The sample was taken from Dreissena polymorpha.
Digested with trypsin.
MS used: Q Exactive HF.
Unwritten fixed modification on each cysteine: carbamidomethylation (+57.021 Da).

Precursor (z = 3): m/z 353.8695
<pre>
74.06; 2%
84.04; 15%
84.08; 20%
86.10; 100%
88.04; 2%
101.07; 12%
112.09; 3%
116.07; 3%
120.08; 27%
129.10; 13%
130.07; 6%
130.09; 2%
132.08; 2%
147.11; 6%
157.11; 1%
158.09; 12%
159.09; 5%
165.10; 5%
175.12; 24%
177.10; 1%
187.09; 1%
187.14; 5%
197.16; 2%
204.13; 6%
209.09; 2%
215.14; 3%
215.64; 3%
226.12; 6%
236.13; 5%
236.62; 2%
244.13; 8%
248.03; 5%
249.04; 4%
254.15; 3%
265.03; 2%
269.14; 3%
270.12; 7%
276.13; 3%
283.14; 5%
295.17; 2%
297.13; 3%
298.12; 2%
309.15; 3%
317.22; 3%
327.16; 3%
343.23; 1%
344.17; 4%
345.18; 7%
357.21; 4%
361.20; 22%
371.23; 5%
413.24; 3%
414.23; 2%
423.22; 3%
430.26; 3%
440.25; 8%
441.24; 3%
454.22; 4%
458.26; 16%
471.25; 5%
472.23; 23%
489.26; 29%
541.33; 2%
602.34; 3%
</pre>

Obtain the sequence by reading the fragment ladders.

Converting the precursor at m/z 353.8695 (3+) to neutral mass gives 1058.587 Da.

Here is the y series, read from the C-terminus and starting from water plus a proton (19.018):
y1 175.12: +156.10 = R
y2 361.20: +186.08 = W
y3 489.26: +128.06 = Q
y4 602.34: +113.08 = L/I
How far from the last y ion to MH+? 457.25 = a gap of unknown composition

Take a proton (1.007) as the start and read the b series from the N-terminus:
b2 244.13: +243.12 = tentatively D + K, or R + S, order unknown
b3 345.18: +101.05 = T
b4 458.26: +113.08 = L/I

Together the steps give [243.12 Da]TLLQWR, with each open stretch written as its mass. Each L may be isoleucine.

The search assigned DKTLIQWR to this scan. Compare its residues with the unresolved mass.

- DK: calculated 243.122, observed 243.12
Whole peptide: calculated 1058.587 Da, measured 1058.587.

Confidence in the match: confident, 99%
Labelled peaks: 74.06 is imm(T), 84.04 is imm(Q-NH3), 84.08 is imm(K-NH3), 86.10 is imm(L/I), 88.04 is a1, 101.07 is imm(Q), 112.09 is imm(R-NH3), 157.11 is y1-H2O, 158.09 is y1-NH3, 159.09 is imm(W), 175.12 is y1, 187.14 is int(TL-CO), 215.14 is int(TL), 226.12 is b2-H2O, 236.62 is y3-NH3^2+, 244.13 is b2, 327.16 is b3-H2O, 343.23 is int(KTL), 344.17 is y2-NH3, 345.18 is b3, 361.20 is y2, 430.26 is a4, 440.25 is b4-H2O, 458.26 is b4, 471.25 is y3-H2O, 472.23 is y3-NH3, 489.26 is y3, 602.34 is y4